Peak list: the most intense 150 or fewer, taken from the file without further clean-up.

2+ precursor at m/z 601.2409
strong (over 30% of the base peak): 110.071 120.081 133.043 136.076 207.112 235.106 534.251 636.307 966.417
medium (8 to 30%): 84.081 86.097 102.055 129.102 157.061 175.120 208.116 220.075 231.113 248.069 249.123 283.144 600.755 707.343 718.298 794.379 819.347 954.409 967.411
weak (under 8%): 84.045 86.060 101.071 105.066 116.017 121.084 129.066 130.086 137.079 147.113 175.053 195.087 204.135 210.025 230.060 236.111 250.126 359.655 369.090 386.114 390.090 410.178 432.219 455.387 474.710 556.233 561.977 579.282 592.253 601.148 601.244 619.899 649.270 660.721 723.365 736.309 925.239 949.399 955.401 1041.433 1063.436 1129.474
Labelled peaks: 175.120 y1, 432.219 y3, 579.282 y4, 636.307 y5, 707.343 y6, 794.379 y7, 954.409 y8, 1041.433 y9, 248.069 b2, 230.060 b2-H2O, 390.090 b3-H2O, 133.043 a1, 220.075 a2, 84.045 imm(E-H2O), 101.071 imm(Q), 102.055 imm(E), 120.081 imm(F), 121.084 imm(F) isotope
Assignment: C(cam)SC(cam)SAGFQER 99%
Mods: carbamidomethylation on C1 and carbamidomethylation on C3
Chemical formula: C46H72N16O18S2
Monoisotopic mass: 1200.4652 Da
Share of listed intensity explained: 30%
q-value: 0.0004
Protein: Ephrin type-A receptor 10 (EPHA10, Q5JZY3)
Residues: 269-278
Protein's organism: Homo sapiens
Stretches of unproven order: Q8-E9

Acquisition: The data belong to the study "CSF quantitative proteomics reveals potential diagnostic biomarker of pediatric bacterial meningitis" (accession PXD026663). Sampled organism(s): Homo sapiens. Sample conditions: material: cerebrospinal fluid. Proteins were subjected to digestion with trypsin. Which instrument? Q Exactive. These are deconvoluted peaks, so an ion of higher charge, the precursor included, can appear at its 1+ m/z.